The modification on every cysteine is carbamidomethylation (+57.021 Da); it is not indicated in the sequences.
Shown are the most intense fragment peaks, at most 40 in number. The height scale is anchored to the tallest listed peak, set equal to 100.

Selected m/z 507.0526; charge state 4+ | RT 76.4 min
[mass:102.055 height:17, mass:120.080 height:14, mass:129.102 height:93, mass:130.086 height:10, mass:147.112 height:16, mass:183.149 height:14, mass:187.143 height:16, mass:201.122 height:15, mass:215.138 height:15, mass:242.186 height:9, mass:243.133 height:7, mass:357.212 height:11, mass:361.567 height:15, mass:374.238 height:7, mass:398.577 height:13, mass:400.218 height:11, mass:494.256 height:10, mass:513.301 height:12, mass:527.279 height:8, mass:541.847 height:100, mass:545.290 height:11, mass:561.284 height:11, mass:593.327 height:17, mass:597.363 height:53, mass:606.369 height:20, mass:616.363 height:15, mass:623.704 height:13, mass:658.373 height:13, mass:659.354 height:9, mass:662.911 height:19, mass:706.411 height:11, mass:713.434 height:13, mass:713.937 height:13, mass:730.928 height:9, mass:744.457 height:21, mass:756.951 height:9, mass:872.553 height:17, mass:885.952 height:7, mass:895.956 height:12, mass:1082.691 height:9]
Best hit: [Carbamyl]-IKDLSTIEPLKKLENLK
Posterior probability: 0.99
Elemental formula: C91H161N23O28; Calculated monoisotopic mass: 2024.1881 Da; Mass error: -3.4 ppm; Cleavages seen: 12 of 16; Protein: Acidic leucine-rich nuclear phosphoprotein 32 family member A (ANP32A, P39687); Organism: Homo sapiens; Measured neutral mass: 2024.181 Da; Order not shown by the fragments: K2-D3, P9-L10, L13-E14, N15-L16
Labelled peaks:
- y9^2+, 541.85
- a1, 129.10
- y10-H2O^2+, 597.36
- y6, 744.46
- y10^2+, 606.37
- y11^2+, 662.91
- Imm-E, 102.06
- y7, 872.55
- TI-CO internal, 187.14
- y1, 147.11
- y9^3+, 361.57
- LS internal, 201.12
- y5, 616.36
- TI internal, 215.14
- y12^2+ isotope, 713.94
- y16^3+, 623.70
- y12^2+, 713.43
- b4, 513.30
- y3-NH3, 357.21
- b3, 400.22
- y1-NH3, 130.09
- y9, 1082.69
- y13^2+, 756.95
- y2-H2O, 242.19
- y3, 374.24
- IE internal, 243.13

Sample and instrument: The origin of the sample is Homo sapiens. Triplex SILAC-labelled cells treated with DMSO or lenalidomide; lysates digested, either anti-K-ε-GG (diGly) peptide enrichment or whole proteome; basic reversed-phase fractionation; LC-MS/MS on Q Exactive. Experimental condition: extract: whole proteome; method: triplex SILAC (light/medium/heavy), basic reversed-phase fractionation, Q Exactive; silac mix: light lenalidomide 1 uM, medium lenalidomide 10 uM, heavy DMSO; fraction: 20. The digest was prepared with trypsin. Ion dissociation was performed by HCD.